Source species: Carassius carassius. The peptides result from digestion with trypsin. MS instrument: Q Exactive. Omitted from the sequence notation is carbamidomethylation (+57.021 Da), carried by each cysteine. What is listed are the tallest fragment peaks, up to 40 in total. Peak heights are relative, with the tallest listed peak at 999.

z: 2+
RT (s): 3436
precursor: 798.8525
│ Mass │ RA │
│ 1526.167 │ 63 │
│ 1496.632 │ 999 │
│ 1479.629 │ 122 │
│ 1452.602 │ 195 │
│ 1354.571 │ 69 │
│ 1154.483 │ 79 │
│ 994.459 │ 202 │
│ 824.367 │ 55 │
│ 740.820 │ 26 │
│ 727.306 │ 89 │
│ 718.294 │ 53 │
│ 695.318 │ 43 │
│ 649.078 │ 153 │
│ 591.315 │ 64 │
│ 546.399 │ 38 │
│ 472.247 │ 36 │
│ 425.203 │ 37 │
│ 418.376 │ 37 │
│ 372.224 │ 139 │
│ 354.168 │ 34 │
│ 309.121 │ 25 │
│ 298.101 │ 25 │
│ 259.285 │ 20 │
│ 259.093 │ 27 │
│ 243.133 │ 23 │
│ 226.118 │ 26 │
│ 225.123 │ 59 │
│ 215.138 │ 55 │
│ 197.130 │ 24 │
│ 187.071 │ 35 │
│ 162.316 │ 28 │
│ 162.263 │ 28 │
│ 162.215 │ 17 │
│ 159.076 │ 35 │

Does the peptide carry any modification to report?
No modification to report.

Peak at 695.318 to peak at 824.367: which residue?
Subtraction gives 129.049, which matches the residue mass of glutamate (E) (129.043).

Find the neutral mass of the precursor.
Multiplying (m/z − 1.00728) by 2 gives a neutral mass of 1595.690 Da.

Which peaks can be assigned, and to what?
372.224	y3 +PQK
695.318	y5 +CY
824.367	y6 +E
994.459	y8 +GI
1154.483	y9 +C
1354.571	y11 +EA
243.133	b2 +EL
225.123	b2-H2O
354.168	b3-H2O
425.203	b4-H2O
215.138	a2

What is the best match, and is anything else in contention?
ELEACGIECYPQK, probability 99%

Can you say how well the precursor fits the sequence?
Calc. m/z 798.8553, error -3.5 ppm.

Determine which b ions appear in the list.
b2.

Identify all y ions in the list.
y3, y5, y6, y8, y9 and y11.